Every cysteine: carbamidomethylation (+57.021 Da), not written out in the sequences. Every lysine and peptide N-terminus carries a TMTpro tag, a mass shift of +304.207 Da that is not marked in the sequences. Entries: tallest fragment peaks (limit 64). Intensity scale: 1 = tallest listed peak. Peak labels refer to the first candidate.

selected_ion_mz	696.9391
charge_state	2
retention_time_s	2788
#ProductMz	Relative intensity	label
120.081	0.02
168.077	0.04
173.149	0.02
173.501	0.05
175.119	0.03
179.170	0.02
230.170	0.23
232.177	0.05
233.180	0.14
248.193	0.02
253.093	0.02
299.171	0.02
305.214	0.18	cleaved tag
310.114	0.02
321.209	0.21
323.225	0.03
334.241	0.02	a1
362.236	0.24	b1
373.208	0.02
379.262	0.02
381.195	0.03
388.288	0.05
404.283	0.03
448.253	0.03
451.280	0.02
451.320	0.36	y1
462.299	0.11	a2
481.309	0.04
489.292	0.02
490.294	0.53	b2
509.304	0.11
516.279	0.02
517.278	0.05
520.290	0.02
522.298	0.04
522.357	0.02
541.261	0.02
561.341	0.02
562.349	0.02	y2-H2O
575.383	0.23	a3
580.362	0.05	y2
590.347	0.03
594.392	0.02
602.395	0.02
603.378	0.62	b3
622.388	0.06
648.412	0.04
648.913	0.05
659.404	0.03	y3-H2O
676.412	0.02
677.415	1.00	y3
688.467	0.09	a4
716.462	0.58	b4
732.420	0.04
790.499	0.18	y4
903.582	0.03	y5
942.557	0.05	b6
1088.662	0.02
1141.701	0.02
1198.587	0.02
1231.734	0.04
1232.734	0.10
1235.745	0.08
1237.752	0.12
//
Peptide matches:
1) GQILPEK (firm)
Modified residues: only the fixed ones
Theoretical neutral mass: 1391.8633 Da
Precursor mass error: +0.2 ppm
Neutral mass: 1391.864 Da

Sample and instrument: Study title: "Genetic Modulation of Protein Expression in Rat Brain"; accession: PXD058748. The sample under study is from Rattus norvegicus. Whole brain lysed in urea, Lys-C and trypsin digestion, 11-plex or 16-plex TMT labelling, offline basic reversed-phase fractionation, acidic LC-MS/MS on Orbitrap Fusion. The sample: material: whole brain. Cleavage enzyme: trypsin. Instrument: Orbitrap Fusion, HCD.